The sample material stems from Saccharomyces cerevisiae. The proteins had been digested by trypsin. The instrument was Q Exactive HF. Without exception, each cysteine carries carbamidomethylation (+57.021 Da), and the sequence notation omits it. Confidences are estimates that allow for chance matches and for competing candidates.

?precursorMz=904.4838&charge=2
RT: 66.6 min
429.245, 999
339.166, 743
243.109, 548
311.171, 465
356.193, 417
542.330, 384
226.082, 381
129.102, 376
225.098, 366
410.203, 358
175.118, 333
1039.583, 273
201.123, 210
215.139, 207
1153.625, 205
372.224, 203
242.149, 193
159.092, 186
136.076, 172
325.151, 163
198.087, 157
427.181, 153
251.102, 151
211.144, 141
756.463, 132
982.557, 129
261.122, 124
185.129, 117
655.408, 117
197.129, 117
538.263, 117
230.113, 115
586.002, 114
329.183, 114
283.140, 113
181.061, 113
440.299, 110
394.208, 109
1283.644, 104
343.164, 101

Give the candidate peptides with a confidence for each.
QNLAEVNGPETLIGPGAK
Match probability: 0.99
Other contenders: none

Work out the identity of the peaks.
129.102: y1-H2O, 185.129: internal-LA, 197.129: internal-TL-H2O, 201.123: y2-NH3, 215.139: internal-TL, 225.098: b2-H2O, 226.082: b2-NH3, 243.109: b2, 283.140: internal-GPGA, 325.151: internal-EVN-H2O, 339.166: b3-NH3, 343.164: internal-EVN, 356.193: b3, 372.224: y4, 410.203: b4-NH3, 429.245: y5, 538.263: b5-H2O, 542.330: y6, 655.408: y7, 756.463: y8, 982.557: y10, 1039.583: y11, 1153.625: y12

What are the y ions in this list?
y4, y5, y6, y7, y8, y10, y11 and y12.

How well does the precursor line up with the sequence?
We calculate m/z 904.4811, so the error is +3.0 ppm.